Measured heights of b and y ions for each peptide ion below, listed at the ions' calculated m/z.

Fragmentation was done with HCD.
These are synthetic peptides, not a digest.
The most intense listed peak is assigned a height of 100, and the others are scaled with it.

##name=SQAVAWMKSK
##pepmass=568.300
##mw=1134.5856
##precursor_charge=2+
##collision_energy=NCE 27
147.11(8) [y1]
216.10(87) [b2]
234.14(11) [y2]
287.14(63) [b3]
362.24(12) [y3]
386.20(14) [b4]
425.24(1) [y7++]
457.24(7) [b5]
460.75(13) [y8++]
493.28(13) [y4]
524.78(5) [y9++]
643.32(3) [b6]
679.36(31) [y5]
750.40(71) [y6]
849.47(47) [y7]
920.50(100) [y8]
989.49(3) [b9]

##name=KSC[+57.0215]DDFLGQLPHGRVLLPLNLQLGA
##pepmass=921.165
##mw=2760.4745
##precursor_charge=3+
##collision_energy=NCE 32
147.08(22) [y2]
216.13(4) [b2]
260.16(23) [y3]
376.16(4) [b3]
388.22(7) [y4]
433.69(2) [b7++]
462.20(2) [b8++]
491.19(17) [b4]
501.30(2) [y5]
526.23(2) [b9++]
582.77(3) [b10++]
606.22(14) [b5]
699.83(3) [b12++]
753.29(9) [b6]
806.39(4) [b14++]
825.48(5) [y8]
855.92(10) [b15++]
866.37(12) [b7]
912.46(31) [b16++]
923.39(3) [b8]
969.01(100) [b17++]
1017.53(5) [b18++]
1051.45(13) [b9]
1074.08(23) [b19++]
1131.10(48) [b20++]
1164.54(14) [b10]
1187.64(19) [b21++]
1251.67(7) [b22++]

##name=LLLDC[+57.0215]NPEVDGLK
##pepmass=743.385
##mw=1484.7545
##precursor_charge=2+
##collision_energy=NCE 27
147.11(6) [y1]
227.18(98) [b2]
317.22(14) [y3]
340.26(10) [b3]
432.25(20) [y4]
455.29(12) [b4]
516.24(15) [y9++]
531.31(9) [y5]
573.76(5) [y10++]
615.32(3) [b5]
630.30(42) [y11++]
660.36(5) [y6]
686.84(15) [y12++]
729.36(7) [b6]
757.41(88) [y7]
871.45(36) [y8]
955.46(2) [b8]
1031.48(43) [y9]
1054.52(1) [b9]
1146.51(100) [y10]
1259.59(96) [y11]
1372.68(5) [y12]